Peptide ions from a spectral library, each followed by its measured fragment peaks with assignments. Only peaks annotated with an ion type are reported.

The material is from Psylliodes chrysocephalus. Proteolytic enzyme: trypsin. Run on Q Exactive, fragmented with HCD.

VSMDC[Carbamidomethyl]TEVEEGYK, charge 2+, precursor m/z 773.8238
  129.100 16 [y1-H2O]
  133.043 8 [immonium C(cam)]
  136.076 100 [immonium Y]
  137.077 6 [immonium Y isotope]
  147.113 15 [y1]
  159.113 36 [a2]
  187.108 50 [b2]
  300.137 19 [b3-H2O]
  310.175 6 [y2]
  334.105 24 [int(SMD)]
  367.197 31 [y3]
  407.106 10 [int(MDC[Carbamidomethyl])]
  433.173 15 [b4]
  496.240 29 [y4]
  557.740 10 [y9++]
  607.270 6 [y5-H2O]
  625.281 36 [y5]
  724.354 34 [y6]
  835.378 6 [y7-H2O]
  853.394 36 [y7]
  954.441 52 [y8]
  1114.468 47 [y9]
  1229.499 73 [y10]
  1360.542 26 [y11]
  1447.576 19 [y12]
Chance of being right: 99%

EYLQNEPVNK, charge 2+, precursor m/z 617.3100
  86.097 64 [immonium L/I]
  101.072 8 [immonium Q]
  102.056 6 [a1]
  129.102 82 [y1-H2O]
  130.087 7 [y1-NH3]
  136.076 17 [immonium Y]
  147.113 21 [y1]
  169.134 5 [int(PV-CO)]
  197.130 5 [int(PV)]
  226.083 3 [int(NE-H2O)]
  242.150 21 [int(LQ)]
  243.110 8 [int(QN)]
  243.147 3 [y2-H2O]
  244.093 8 [int(NE)]
  244.127 9 [y2-NH3]
  261.155 47 [y2]
  265.118 100 [a2]
  275.103 19 [b2-H2O]
  293.113 56 [b2]
  311.173 9 [int(PVN)]
  356.194 2 [int(LQN)]
  372.154 6 [int(QNE)]
  388.188 23 [b3-H2O]
  405.708 14 [y7-H2O++]
  406.200 9 [b3]
  414.717 6 [y7++]
  439.268 3 [y4-H2O]
  440.254 6 [y4-NH3]
  457.277 89 [y4]
  462.744 8 [y8-NH3++]
  471.259 8 [y8++]
  568.313 11 [y5-H2O]
  586.318 13 [y5]
  683.340 8 [y6-NH3]
  700.362 55 [y6]
  810.418 9 [y7-H2O]
  811.397 49 [y7-NH3]
  828.420 35 [y7]
  941.505 32 [y8]
Chance of being right: 99%

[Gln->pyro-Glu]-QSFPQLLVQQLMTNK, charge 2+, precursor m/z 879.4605
  129.103 26 [y1-H2O]
  147.113 16 [y1]
  244.130 9 [y2-NH3]
  261.156 31 [y2]
  339.203 50 [int(PQL)]
  362.205 58 [y3]
  373.190 17 [int(FPQ)]
  452.285 21 [int(PQLL)]
  460.219 30 [int(SFPQ)]
  493.245 43 [y4]
  571.252 83 [b5]
  606.326 20 [y5]
  684.336 100 [b6]
  698.380 19 [y12-NH3++]
  706.901 70 [y12++]
  797.421 33 [b7]
  844.435 9 [y7-H2O]
  845.416 18 [y7-NH3]
  862.448 57 [y7]
  961.511 92 [y8]
  1074.600 90 [y9]
  1187.681 46 [y10]
Chance of being right: 90%

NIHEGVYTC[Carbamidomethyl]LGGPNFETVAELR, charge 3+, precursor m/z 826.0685
  175.119 28 [y1]
  200.140 10 [a2]
  212.103 40 [int(PN)]
  269.124 10 [int(GPN)]
  288.203 49 [y2]
  359.171 12 [int(PNF)]
  365.192 16 [b3]
  417.246 18 [y3]
  448.715 13 [b8-H2O++]
  488.282 48 [y4]
  494.235 22 [b4]
  528.730 9 [b9-H2O++]
  551.256 14 [b5]
  579.797 12 [y10-NH3++]
  587.352 31 [y5]
  588.304 67 [y10++]
  608.305 11 [y11-NH3++]
  616.819 18 [y11++]
  622.328 13 [a6]
  650.326 53 [b6]
  688.398 89 [y6]
  799.430 11 [y7-H2O]
  813.388 39 [b7]
  817.441 100 [y7]
  830.382 9 [b15++]
  896.425 28 [b8-H2O]
  914.434 25 [b8]
  964.508 59 [y8]
  1056.450 15 [b9-H2O]
  1074.469 40 [b9]
  1078.551 36 [y9]
  1175.603 62 [y10]
  1187.550 24 [b10]
  1232.627 38 [y11]
  1244.580 38 [b11]
  1272.618 16 [y12-NH3]
  1273.606 13 [a12]
  1289.647 100 [y12]
  1301.595 45 [b12]
  1402.722 18 [y13]
Chance of being right: 99%

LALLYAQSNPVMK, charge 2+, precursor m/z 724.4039
  101.071 3 [immonium Q]
  129.102 21 [y1-H2O]
  130.086 7 [y1-NH3]
  136.076 15 [immonium Y]
  147.113 11 [y1]
  157.134 17 [a2]
  169.134 11 [int(PV-CO)]
  185.128 73 [b2]
  197.128 11 [int(PV)]
  199.180 16 [int(LL-CO)]
  227.175 14 [int(LL)]
  235.108 4 [int(YA)]
  249.160 9 [int(LY-CO)]
  277.155 9 [int(LY)]
  278.153 14 [y2]
  298.212 100 [b3]
  348.192 12 [int(LYA)]
  383.301 11 [a4]
  390.240 8 [int(LLY)]
  398.204 4 [int(SNPV)]
  411.296 13 [b4]
  461.276 13 [int(ALLY)]
  474.274 39 [y4]
  588.316 10 [y5]
  675.349 23 [y6]
  785.399 3 [y7-H2O]
  786.384 9 [y7-NH3]
  803.409 22 [y7]
  874.445 59 [y8]
  1020.486 3 [y9-NH3]
  1037.508 76 [y9]
  1150.593 24 [y10]
  1152.632 4 [b11-H2O]
  1263.678 5 [y11]
Chance of being right: 99%